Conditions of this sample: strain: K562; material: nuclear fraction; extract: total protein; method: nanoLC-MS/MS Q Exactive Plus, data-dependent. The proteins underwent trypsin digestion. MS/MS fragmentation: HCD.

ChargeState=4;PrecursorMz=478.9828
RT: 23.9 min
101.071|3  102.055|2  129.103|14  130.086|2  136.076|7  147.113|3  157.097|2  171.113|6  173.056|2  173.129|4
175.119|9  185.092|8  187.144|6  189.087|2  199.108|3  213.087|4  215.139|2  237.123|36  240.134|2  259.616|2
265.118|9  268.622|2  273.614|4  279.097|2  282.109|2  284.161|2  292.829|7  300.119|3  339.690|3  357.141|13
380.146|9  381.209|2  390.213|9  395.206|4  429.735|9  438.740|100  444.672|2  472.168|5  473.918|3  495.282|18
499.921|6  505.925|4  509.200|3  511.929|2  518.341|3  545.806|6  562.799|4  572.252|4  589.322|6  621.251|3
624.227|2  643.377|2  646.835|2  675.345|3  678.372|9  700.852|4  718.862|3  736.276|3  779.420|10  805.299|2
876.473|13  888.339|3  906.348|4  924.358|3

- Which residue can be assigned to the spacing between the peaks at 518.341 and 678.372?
  Between the peaks lies a gap of 160.031, matching cysteine (C) with carbamidomethylation, for which the residue mass is 160.031.

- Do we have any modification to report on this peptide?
  Yes; carbamidomethylation on C13.

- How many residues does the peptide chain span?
  17 residues long.

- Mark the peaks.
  {"y1": 175.119, "y4": 518.341, "y5": 678.372, "y5^2": 339.690, "y6": 779.420, "y6^2": 390.213, "y7": 876.473, "y7^2": 438.740, "y7^3": 292.829, "y8^2": 495.282, "y9^2": 545.806, "y10^2": 589.322, "y11^2": 646.835, "y12^2": 675.345, "y13^2": 718.862, "y14^3": 511.929, "b2": 265.118, "b3": 380.146, "b6": 621.251, "b7": 736.276, "b9": 924.358, "y6-H2O^2": 381.209, "y7-H2O^2": 429.735, "b8-H2O": 805.299, "b9-H2O": 906.348, "a2": 237.123, "internal PS-CO": 157.097, "internal PT-CO": 171.113, "internal GD": 173.056, "internal PS": 185.092, "internal TL-CO": 187.144, "internal ST": 189.087, "internal PT": 199.108, "internal DP": 213.087, "internal TL": 215.139, "internal YD": 279.097, "internal DPS-H2O": 282.109, "internal DPS": 300.119, "internal DPSG": 357.141, "immonium Y": 136.076}

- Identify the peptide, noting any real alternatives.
  TYDPSGDSTLPTC[Carbamidomethyl]SKKR (99%)

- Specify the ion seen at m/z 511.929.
  The peak at m/z 511.929 is y14^3: the last 14 residues (PSGDSTLPTCSKKR), charge 3+.

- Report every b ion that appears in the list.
  b2, b3, b6, b7 and b9.

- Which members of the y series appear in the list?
  y1, y4, y5, y6, y7, y8, y9, y10, y11, y12, y13 and y14.